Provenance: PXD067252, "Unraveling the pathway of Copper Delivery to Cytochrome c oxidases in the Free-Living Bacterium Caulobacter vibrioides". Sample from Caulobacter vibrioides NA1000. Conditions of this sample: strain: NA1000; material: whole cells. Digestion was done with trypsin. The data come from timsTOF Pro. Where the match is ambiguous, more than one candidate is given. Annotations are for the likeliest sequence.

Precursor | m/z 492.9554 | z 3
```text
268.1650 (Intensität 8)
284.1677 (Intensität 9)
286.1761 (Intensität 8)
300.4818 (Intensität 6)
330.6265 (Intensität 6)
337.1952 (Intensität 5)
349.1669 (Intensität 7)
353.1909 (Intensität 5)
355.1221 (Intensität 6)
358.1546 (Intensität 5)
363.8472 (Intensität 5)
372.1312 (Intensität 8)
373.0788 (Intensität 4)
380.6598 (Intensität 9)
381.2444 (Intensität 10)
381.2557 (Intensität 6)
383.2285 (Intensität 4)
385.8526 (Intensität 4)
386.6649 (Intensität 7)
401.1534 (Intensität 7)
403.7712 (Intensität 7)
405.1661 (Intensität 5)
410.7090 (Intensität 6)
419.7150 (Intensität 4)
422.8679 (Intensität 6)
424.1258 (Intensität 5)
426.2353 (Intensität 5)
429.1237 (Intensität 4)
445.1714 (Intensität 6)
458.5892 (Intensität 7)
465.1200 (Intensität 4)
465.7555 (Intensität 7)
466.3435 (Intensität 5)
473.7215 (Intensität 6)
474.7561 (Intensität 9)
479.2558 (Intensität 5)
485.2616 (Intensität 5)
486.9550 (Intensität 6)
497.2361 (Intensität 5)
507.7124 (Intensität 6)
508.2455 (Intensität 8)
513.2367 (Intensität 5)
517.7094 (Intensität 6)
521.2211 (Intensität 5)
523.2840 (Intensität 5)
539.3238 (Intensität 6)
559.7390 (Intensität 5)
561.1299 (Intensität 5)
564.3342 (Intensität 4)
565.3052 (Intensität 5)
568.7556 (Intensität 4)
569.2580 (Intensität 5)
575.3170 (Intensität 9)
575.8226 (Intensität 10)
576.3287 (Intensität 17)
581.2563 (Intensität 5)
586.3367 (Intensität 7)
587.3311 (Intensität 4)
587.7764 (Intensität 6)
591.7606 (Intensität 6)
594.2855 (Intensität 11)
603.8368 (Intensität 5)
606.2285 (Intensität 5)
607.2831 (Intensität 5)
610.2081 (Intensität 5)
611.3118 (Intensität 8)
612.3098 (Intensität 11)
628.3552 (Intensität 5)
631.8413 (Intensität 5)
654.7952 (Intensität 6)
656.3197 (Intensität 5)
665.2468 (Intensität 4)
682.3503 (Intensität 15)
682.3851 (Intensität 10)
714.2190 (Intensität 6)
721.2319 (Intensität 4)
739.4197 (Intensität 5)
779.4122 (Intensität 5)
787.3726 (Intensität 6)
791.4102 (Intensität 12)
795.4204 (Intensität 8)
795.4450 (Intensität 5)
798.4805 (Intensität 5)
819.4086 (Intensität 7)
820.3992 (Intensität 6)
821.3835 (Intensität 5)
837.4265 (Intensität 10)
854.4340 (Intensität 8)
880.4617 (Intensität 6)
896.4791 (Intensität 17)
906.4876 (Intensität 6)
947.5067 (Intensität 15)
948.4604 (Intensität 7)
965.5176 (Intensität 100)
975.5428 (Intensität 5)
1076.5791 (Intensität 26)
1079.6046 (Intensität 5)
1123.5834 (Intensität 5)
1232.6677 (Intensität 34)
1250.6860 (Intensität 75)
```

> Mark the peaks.
y2 +HK 284.1677, y6 739.4197, y8 +PE 965.5176, y10++ +AI 575.3170, y11 +T 1250.6860, y12++ +I 682.3851, y3-H2O 337.1952, y5-H2O 565.3052, y8-H2O 947.5067, y8-NH3++ 474.7561, y11-H2O 1232.6677, b4-H2O 381.2444, precursor-H2O+++ 486.9550, int. ITA-H2O 268.1650, int. ITA 286.1761, int. TAIP 383.2285, int. PERID 611.3118, int. PERIDA 682.3503, y10++ M+1 575.8226

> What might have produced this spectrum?
LITAIPERIDAHK, probability 0.99